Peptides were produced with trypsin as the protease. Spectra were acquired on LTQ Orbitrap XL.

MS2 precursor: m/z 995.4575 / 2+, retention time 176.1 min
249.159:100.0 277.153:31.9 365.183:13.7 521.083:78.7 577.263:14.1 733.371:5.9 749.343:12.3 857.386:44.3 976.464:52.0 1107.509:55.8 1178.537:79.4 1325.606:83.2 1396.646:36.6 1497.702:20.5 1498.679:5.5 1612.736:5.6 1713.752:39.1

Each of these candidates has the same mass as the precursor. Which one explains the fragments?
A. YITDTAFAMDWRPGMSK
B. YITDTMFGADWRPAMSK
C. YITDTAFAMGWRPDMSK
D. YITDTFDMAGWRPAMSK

Answer: C (YITDTAFAMGWRPDMSK).

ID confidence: 90%
Fragment assignments:
| m/z | ion |
|---|---|
| 249.16 | a2+ |
| 277.15 | b2+ |
| 365.18 | y3+ |
| 577.26 | y5+ |
| 733.37 | y6+ |
| 749.34 | y13++ |
| 857.39 | y15++ |
| 976.46 | y8+ |
| 1107.51 | y9+ |
| 1178.54 | y10+ |
| 1325.61 | y11+ |
| 1396.65 | y12+ |
| 1497.70 | y13+ |
| 1612.74 | y14+ |
| 1713.75 | y15+ |